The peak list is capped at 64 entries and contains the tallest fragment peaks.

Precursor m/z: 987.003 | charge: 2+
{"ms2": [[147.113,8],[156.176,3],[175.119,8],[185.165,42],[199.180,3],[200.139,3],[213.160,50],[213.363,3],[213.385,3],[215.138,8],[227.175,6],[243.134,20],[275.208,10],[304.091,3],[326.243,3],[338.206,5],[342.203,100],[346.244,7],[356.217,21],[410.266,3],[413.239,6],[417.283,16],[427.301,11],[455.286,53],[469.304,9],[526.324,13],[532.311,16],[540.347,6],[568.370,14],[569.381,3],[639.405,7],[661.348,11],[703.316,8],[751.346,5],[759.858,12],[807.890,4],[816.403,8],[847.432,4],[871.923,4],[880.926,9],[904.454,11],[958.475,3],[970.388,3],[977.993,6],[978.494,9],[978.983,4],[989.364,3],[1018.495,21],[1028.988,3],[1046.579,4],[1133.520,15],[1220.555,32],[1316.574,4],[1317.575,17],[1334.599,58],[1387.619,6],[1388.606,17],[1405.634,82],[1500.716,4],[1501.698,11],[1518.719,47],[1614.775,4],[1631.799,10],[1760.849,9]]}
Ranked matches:
1. VIEILANSDNGWEDAAKK 0.99
Modifications: none
Chemical formula: C86H137N23O30
Matched intensity: 90%
Protein match: Dodecin domain-containing protein (SAMN05192540_1786, A0A1H4N053)
Identified fragments:
147.113	y1
185.165	a2
199.180	internal IL-CO
200.139	internal AK
213.160	b2
215.138	internal IE-CO
227.175	internal IL
243.134	internal IE
275.208	y2
338.206	internal IEI-H2O
342.203	b3
346.244	y3
356.217	internal IEI
417.283	y4
455.286	b4
469.304	internal IEIL
532.311	y5
568.370	b5
639.405	b6
661.348	y6
703.316	y13++
751.346	y14-NH3++
759.858	y14++
807.890	y15-NH3++
816.403	y15++
847.432	y7
871.923	y16-H2O++
880.926	y16++
904.454	y8
977.993	p-H2O++
978.494	p-NH3++
1018.495	y9
1133.520	y10
1220.555	y11
1316.574	y12-H2O
1317.575	y12-NH3
1334.599	y12
1387.619	y13-H2O
1388.606	y13-NH3
1405.634	y13
1500.716	y14-H2O
1501.698	y14-NH3
1518.719	y14
1614.775	y15-NH3
1631.799	y15
1760.849	y16

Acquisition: Sampled organism(s): Maribacter sp. MAR_2009_72. Enzymatic digestion was performed using trypsin. The mass spectrometer used was Q Exactive HF, with HCD as the fragmentation method.